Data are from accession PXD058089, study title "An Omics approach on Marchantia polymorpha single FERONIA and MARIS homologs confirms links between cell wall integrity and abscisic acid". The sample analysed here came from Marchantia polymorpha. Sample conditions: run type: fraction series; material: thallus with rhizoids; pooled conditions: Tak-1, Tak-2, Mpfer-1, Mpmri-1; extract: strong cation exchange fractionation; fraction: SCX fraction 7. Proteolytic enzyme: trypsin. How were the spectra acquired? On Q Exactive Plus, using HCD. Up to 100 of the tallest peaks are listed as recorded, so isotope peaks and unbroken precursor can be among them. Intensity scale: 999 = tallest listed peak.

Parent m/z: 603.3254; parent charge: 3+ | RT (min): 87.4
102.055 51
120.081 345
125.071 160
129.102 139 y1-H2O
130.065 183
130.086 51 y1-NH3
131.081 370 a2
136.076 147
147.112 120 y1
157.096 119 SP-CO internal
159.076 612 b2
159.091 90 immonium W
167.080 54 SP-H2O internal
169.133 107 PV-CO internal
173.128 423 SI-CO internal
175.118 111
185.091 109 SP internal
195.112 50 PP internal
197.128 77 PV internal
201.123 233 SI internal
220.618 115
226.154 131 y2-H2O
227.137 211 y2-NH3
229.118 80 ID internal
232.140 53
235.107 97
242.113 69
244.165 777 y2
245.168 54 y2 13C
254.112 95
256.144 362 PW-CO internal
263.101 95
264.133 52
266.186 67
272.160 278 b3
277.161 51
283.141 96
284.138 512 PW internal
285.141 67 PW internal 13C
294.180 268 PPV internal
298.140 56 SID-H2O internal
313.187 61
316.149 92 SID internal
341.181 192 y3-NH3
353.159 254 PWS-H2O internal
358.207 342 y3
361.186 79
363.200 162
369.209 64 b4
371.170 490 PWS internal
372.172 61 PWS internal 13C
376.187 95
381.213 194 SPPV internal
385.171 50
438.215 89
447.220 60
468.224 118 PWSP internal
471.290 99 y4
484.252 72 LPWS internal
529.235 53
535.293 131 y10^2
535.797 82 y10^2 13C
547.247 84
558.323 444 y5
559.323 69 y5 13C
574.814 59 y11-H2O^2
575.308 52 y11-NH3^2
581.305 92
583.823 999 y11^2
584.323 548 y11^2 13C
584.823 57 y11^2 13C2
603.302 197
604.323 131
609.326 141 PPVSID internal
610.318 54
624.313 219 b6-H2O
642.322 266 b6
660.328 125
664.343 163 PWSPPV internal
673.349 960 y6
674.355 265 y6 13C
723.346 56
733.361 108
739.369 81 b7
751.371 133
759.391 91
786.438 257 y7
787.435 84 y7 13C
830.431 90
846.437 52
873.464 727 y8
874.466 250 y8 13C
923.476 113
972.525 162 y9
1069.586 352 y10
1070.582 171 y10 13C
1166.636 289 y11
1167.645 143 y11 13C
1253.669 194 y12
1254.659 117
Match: SALPWSPPVSIDSINPK
Estimated confidence: 99%
PTMs: none | Molecular formula: C83H130N20O25 | Calculated mass: 1806.9516 Da | Precursor mass error: +1.5 ppm | Bond coverage: 15 of 16 | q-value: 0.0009 | From protein: alanine transaminase (AXG93_4620s2190, A0A176VX62) | Organism: Marchantia polymorpha | Precursor neutral mass: 1806.954 Da | Cleavage: one end was not made by the enzyme | Order not fixed by the main ion series: S1-A2